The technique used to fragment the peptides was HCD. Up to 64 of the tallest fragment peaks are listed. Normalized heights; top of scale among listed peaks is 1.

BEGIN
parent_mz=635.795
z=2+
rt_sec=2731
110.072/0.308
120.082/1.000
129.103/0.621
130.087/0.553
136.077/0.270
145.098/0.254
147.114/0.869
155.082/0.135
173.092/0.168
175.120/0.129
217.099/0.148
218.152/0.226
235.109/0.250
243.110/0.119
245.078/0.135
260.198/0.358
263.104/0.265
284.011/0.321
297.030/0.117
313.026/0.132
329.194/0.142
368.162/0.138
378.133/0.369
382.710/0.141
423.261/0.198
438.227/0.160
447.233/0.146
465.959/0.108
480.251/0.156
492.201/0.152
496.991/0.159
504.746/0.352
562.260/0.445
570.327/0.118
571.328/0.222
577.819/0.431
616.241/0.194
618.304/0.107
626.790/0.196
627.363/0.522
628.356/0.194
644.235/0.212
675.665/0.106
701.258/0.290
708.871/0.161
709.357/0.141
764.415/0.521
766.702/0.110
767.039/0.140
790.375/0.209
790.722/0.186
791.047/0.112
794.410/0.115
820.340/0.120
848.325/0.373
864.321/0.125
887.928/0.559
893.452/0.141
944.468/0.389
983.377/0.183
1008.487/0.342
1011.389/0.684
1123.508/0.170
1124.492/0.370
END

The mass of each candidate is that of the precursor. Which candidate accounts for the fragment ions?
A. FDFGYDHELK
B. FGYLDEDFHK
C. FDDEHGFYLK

Candidate C.

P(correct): 0.99
Annotated peaks: y1+ = 147.114; y2+ = 260.198; y3+ = 423.261; y4+ = 570.327; y6+ = 764.415; y6++ = 382.710; y7+ = 893.452; y7++ = 447.233; y8+ = 1008.487; y8++ = 504.746; y9+ = 1123.508; y9++ = 562.260; b2+ = 263.104; b3+ = 378.133; b5+ = 644.235; b6+ = 701.258; b7+ = 848.325; b8+ = 1011.389; y1-H2O+ = 129.103; y1-NH3+ = 130.087; y7-H2O++ = 438.227; a2+ = 235.109; a5+ = 616.241; precursor-H2O++ = 626.790; int(DE) = 245.078; int(GFY) = 368.162; imm H = 110.072; imm F = 120.082; imm Y = 136.077